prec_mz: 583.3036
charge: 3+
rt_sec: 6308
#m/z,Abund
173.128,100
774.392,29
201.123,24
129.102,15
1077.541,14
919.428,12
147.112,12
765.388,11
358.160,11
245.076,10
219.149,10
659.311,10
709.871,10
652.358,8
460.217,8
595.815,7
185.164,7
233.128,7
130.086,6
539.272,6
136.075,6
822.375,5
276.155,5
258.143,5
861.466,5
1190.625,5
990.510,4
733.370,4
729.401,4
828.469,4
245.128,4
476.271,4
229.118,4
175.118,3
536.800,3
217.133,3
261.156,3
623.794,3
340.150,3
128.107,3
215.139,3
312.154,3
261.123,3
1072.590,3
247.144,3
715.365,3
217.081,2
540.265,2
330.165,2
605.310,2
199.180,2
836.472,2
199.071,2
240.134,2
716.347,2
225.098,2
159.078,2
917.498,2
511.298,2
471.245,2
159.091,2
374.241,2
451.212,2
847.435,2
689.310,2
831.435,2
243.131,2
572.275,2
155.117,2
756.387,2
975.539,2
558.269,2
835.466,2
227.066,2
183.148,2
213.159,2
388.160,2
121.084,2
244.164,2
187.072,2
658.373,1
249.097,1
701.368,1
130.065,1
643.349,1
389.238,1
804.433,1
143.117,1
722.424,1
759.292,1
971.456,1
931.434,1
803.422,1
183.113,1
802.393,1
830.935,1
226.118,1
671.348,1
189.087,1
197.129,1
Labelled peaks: 147.112 -> y1 | 276.155 -> y2 | 389.238 -> y3 | 476.271 -> y4 | 605.310 -> y5 | 733.370 -> y6 | 861.466 -> y7 | 990.510 -> y8 | 1077.541 -> y9 | 539.272 -> y9²⁺ | 1190.625 -> y10 | 595.815 -> y10²⁺ | 652.358 -> y11²⁺ | 709.871 -> y12²⁺ | 774.392 -> y13²⁺ | 830.935 -> y14²⁺ | 201.123 -> b2 | 330.165 -> b3 | 129.102 -> y1-H2O | 130.086 -> y1-NH3 | 258.143 -> y2-H2O | 715.365 -> y6-H2O | 716.347 -> y6-NH3 | 643.349 -> y11-H2O²⁺ | 765.388 -> y13-H2O²⁺ | 183.113 -> b2-H2O | 312.154 -> b3-H2O | 540.265 -> b5-H2O | 173.128 -> a2 | 189.087 -> int SE-CO | 199.071 -> int SE-H2O | 215.139 -> int LE-CO | 217.081 -> int SE | 227.066 -> int ED-H2O | 229.118 -> int DL | 243.131 -> int LE | 245.076 -> int ED | 340.150 -> int LED-H2O | 358.160 -> int LED | 471.245 -> int LEDL | 831.435 -> y14²⁺ iso1
Peptide: SLEDLLSEKQESLEK
Confidence: 99%
Chemical formula: C74H126N18O30 | Calculated mass: 1746.8887 Da | Explained intensity: 67% | Bonds covered: 14 of 14

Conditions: Organisms in this study: Homo sapiens and Mus musculus. The protease here was trypsin. The instrument used was Q Exactive.